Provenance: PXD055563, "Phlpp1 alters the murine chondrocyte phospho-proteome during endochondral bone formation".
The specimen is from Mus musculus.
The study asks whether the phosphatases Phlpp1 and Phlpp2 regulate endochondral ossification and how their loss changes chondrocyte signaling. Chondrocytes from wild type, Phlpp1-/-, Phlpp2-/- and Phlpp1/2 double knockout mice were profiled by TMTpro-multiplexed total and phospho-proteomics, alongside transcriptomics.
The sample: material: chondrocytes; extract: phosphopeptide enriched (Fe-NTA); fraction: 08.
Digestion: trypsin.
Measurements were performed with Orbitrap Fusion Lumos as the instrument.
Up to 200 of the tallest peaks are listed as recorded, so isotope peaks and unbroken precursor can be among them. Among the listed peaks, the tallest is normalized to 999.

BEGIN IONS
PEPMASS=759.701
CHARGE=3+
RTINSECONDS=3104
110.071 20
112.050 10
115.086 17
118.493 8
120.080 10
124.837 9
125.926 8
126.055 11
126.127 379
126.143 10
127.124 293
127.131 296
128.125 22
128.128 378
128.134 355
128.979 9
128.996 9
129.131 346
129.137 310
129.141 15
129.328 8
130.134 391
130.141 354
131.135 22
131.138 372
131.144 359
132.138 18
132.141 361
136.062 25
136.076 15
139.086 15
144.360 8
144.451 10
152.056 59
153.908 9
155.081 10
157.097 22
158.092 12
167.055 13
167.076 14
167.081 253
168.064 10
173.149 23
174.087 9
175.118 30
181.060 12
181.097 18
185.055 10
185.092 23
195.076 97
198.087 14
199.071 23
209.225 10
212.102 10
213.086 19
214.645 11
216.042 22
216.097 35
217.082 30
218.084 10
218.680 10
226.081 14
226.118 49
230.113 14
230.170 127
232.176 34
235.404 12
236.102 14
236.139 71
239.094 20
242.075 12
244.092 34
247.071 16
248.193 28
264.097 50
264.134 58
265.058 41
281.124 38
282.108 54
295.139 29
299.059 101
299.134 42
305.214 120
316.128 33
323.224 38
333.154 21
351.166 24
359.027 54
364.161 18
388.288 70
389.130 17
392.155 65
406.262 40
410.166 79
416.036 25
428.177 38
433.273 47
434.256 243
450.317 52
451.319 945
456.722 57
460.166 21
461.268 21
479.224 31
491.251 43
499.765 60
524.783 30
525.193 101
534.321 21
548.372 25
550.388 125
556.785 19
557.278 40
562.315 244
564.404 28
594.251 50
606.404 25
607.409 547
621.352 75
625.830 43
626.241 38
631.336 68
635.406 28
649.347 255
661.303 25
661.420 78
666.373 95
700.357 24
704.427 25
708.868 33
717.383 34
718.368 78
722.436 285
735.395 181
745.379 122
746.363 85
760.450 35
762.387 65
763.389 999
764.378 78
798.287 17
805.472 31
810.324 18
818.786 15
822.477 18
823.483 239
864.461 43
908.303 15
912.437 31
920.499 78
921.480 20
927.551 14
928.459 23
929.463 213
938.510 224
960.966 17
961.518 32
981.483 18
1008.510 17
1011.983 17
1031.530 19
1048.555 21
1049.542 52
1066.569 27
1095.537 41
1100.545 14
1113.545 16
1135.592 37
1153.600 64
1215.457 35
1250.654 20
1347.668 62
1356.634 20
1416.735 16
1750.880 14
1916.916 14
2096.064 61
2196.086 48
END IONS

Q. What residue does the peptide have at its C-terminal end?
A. K (lysine).

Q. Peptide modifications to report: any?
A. Reportable modification: yes; a TMTpro tag on the N-terminus, phosphorylation on S6 and a TMTpro tag on K15.

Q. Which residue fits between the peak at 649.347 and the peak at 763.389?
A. Delta = 114.042; match: asparagine (N) (residue mass 114.043).

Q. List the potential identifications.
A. (tmtpro)-EQSNPS(ph)PSQDTDGVK(tmtpro)
Match confidence: almost certain

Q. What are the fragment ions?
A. tag reporter at 126.127, tag reporter at 127.124, tag reporter at 127.131, tag reporter at 128.125, tag reporter at 128.128, tag reporter at 128.134, tag reporter at 129.131, tag reporter at 129.137, tag reporter at 129.141, tag reporter at 130.134, tag reporter at 130.141, tag reporter at 131.135, tag reporter at 131.138, tag reporter at 131.144, tag reporter at 132.138, tag reporter at 132.141, internal GV at 157.097, internal PS-18 at 167.081, internal PS at 185.092, internal QS-18 at 198.087, internal DT-18 at 199.071, internal NP at 212.102, internal QS at 216.097, internal DT at 217.082, internal DT 13C at 218.084, internal QD at 244.092, internal PS(ph) at 265.058, internal SNP-18 at 281.124, internal SNP at 299.134, tag ion at 305.214, internal DTDG at 389.130, a1 at 406.262, internal PSQD at 428.177, b1 at 434.256, y1 at 451.319, internal QDTD at 460.166, y7-18^2 at 524.783, a2 at 534.321, y2 at 550.388, b2 at 562.315, y3 at 607.409, a3 at 621.352, y9^2 at 625.830, b3-18 at 631.336, b3 at 649.347, y4-18 at 704.427, y11-98^2 at 708.868, y4 at 722.436, a4 at 735.395, b4-18 at 745.379, b4-17 at 746.363, b4 at 763.389, y5-18 at 805.472, y5 at 823.483, y6-18 at 920.499, y6-17 at 921.480, b6-98 at 929.463, y6 at 938.510, y7-18 at 1048.555, y7-17 at 1049.542, y7 at 1066.569, b8-98 at 1113.545, y8-18 at 1135.592, y8 at 1153.600, y9 at 1250.654, b10-98 at 1356.634, y11-98 at 1416.735